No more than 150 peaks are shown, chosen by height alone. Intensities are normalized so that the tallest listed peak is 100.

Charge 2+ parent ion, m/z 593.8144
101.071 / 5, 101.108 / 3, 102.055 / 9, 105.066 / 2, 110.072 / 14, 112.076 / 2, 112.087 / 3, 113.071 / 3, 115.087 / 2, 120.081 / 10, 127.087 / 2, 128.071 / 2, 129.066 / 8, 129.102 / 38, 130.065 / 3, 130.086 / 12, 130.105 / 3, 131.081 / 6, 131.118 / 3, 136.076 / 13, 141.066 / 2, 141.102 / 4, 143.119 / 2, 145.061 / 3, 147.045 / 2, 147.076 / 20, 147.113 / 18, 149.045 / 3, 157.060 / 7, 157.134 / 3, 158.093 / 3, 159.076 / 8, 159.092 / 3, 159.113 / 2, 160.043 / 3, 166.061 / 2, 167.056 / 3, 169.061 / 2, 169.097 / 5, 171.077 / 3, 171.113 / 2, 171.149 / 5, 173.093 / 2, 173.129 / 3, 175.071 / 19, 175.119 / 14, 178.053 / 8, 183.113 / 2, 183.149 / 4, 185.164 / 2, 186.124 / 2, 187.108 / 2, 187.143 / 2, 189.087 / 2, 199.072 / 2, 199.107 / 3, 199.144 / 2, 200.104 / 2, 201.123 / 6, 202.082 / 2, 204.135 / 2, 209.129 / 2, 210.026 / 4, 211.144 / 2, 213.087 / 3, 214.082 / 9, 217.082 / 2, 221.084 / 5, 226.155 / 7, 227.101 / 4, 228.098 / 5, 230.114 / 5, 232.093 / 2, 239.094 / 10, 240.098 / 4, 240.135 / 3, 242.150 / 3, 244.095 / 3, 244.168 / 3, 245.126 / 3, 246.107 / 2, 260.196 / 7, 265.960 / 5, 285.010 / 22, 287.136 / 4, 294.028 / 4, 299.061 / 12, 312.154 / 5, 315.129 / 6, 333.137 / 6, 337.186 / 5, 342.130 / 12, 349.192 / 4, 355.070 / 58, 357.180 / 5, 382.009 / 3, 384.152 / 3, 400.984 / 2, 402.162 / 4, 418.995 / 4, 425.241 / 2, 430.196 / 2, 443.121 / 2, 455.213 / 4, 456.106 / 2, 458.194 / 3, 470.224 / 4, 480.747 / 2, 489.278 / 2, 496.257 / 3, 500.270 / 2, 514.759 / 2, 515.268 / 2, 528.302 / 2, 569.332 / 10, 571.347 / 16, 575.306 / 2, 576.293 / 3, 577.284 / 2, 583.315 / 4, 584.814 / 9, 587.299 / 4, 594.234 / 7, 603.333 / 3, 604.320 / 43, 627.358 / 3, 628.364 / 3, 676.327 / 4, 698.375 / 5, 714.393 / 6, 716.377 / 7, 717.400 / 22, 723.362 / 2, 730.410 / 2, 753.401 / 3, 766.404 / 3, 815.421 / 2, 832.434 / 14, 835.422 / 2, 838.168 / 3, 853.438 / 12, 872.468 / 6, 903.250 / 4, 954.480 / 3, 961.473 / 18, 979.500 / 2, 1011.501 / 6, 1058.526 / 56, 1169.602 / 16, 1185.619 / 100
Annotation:
175.119,y1 +R
604.320,y5
717.400,y6 +I
832.434,y7 +D
961.473,y8 +E
1058.526,y9 +P
226.155,b2 +KP
470.224,b4 +ED
158.093,y1-NH3
587.299,y5-NH3
209.129,b2-NH3
337.186,b3-H2O
101.108,a1
584.814,parent-H2O(2+)
342.130,PED internal
455.213,PEDI internal
102.055,E immonium
112.087,R-NH3 immonium
120.081,F immonium
Best hit: KPEDIPAFNR 0.99
Explained intensity: 24%

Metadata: Proteolysis was carried out with trypsin. These are deconvoluted peaks, so an ion of higher charge, the precursor included, can appear at its 1+ m/z.